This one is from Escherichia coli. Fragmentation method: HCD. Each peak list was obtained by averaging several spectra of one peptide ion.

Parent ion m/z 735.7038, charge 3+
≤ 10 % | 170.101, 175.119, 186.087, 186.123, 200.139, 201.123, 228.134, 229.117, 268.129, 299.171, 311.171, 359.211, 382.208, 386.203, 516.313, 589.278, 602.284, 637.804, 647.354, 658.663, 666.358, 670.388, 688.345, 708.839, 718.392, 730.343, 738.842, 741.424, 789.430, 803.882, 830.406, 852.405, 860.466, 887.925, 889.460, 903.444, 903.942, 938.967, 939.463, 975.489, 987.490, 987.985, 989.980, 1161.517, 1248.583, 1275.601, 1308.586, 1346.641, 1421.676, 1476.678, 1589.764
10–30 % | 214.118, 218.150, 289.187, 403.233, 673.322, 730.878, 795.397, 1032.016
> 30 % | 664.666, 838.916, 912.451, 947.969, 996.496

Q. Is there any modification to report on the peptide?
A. None to report.

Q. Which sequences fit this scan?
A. AAAPAFSEESIRDAAAMINAAK
Chance of being right: 99%
Close rivals: none

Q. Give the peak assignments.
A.
912.451 y17²⁺
996.496 y19²⁺
947.969 y18²⁺
664.666 y19³⁺
838.916 y16²⁺
673.322 b13²⁺
214.118 b3
795.397 y15²⁺
218.150 y2
403.233 y4
730.878 y14²⁺
289.187 y3
1032.016 y20²⁺
666.358 y13²⁺
516.313 y5
718.392 y7
311.171 b4
647.354 y6
688.345 y20³⁺
789.430 y8
987.985 y19-NH3²⁺
903.942 y17-NH3²⁺
860.466 y9
201.123 y2-NH3
939.463 y18-NH3²⁺
228.134 int(IN)
386.203 y4-NH3
200.139 y2-H2O
903.444 y17-H2O²⁺
975.489 y10
830.406 y16-NH3²⁺
382.208 b5
938.967 y18-H2O²⁺
186.087 int(NA)
299.171 int(INA)
987.490 y19-H2O²⁺
708.839 b14²⁺
186.123 a3